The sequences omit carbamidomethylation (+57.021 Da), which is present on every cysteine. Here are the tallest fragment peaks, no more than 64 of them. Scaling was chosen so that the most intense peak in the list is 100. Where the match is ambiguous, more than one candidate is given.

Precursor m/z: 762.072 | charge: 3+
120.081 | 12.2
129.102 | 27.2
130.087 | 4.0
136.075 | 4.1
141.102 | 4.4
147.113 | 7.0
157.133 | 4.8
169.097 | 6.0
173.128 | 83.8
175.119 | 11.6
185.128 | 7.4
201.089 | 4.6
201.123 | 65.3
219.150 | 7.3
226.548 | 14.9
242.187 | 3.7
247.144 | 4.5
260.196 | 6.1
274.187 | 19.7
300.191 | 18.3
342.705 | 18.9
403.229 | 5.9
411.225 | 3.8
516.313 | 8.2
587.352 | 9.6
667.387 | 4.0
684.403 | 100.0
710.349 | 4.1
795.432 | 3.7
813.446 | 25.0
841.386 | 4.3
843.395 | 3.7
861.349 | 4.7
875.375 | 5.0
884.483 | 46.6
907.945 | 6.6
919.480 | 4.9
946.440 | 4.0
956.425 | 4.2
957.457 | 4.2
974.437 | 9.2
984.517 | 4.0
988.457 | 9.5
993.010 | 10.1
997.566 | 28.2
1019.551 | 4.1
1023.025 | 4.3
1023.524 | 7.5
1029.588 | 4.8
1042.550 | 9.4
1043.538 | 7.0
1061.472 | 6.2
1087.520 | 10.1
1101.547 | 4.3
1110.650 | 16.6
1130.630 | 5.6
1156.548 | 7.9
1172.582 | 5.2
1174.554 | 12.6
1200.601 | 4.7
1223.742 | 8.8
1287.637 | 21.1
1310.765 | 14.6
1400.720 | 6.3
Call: SIVFMDSGHSLLLAEPALEVR (prob. 50%); or SIVFMDSGHSLLLAEPAIEVR (prob. 50%)
Mass alone cannot separate the I and L versions.
Fragment matches for the first candidate:
  175.12 y1+
  274.19 y2+
  403.23 y3+
  516.31 y4+
  587.35 y5+
  684.40 y6+
  342.71 y6++
  813.45 y7+
  884.48 y8+
  997.57 y9+
  1110.65 y10+
  1223.74 y11+
  1310.77 y12+
  919.48 y17++
  993.01 y18++
  1042.55 y19++
  201.12 b2+
  300.19 b3+
  974.44 b9+
  1061.47 b10+
  1174.55 b11+
  1287.64 b12+
  1400.72 b13+
  795.43 y7-H2O+
  956.43 b9-H2O+
  1156.55 b11-H2O+
  173.13 a2+
  946.44 a9+
  141.10 int. PA-CO
  157.13 int. LA-CO
  169.10 int. PA
  185.13 int. LA
  219.15 int. VF-CO
  247.14 int. VF
  411.23 int. LAEP
  120.08 imm. F

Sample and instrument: Derived from Fervidobacterium pennivorans DSM 9078. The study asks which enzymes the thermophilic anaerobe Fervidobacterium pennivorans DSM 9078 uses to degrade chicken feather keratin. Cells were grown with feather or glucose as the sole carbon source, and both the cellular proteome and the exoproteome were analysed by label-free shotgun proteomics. The protease here was trypsin. The experiment used Orbitrap Exploris 480 as its mass spectrometer.